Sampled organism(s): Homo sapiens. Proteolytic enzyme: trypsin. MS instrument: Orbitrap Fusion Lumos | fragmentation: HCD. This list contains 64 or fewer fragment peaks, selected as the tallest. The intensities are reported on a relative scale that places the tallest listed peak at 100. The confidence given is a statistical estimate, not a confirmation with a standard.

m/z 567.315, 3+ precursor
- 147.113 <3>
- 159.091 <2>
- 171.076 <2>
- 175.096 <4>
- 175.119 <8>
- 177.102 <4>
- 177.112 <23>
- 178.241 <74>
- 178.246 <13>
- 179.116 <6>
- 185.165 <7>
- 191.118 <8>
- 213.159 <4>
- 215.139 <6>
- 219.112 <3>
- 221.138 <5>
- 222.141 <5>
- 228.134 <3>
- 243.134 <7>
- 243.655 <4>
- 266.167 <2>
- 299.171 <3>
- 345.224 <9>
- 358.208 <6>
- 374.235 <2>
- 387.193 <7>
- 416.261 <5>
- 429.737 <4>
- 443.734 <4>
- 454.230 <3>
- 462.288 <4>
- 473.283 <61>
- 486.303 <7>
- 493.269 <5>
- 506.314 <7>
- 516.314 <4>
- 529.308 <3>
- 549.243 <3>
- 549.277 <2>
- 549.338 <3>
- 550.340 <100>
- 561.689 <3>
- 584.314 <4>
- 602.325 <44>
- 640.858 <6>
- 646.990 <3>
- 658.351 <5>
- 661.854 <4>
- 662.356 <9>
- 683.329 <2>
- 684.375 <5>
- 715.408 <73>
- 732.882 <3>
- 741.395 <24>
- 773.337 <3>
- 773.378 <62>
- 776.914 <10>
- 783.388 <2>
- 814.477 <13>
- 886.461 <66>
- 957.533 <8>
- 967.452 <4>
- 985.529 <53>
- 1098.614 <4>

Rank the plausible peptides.
TRLSAEDLVLEGAGLR
Certainty: 99%

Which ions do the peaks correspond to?
175.119 [y1]; 345.224 [y3]; 416.261 [y4]; 473.283 [y5]; 602.325 [y6]; 715.408 [y7]; 358.208 [y7++]; 814.477 [y8]; 529.308 [b5]; 658.351 [b6]; 773.378 [b7]; 387.193 [b7++]; 886.461 [b8]; 443.734 [b8++]; 985.529 [b9]; 493.269 [b9++]; 1098.614 [b10]; 584.314 [y6-H2O]; 957.533 [a9]; 185.165 [internal-LV-CO]; 213.159 [internal-LV]; 215.139 [internal-LE-CO]; 243.134 [internal-LE]; 299.171 [internal-GAGL]

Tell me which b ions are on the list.
b5, b6, b7, b8, b9 and b10.

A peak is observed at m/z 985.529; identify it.
m/z: 985.529 | Ion: b9 | Description: the first 9 residues (TRLSAEDLV), charge 1+

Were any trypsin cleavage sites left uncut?
1 found, after R2.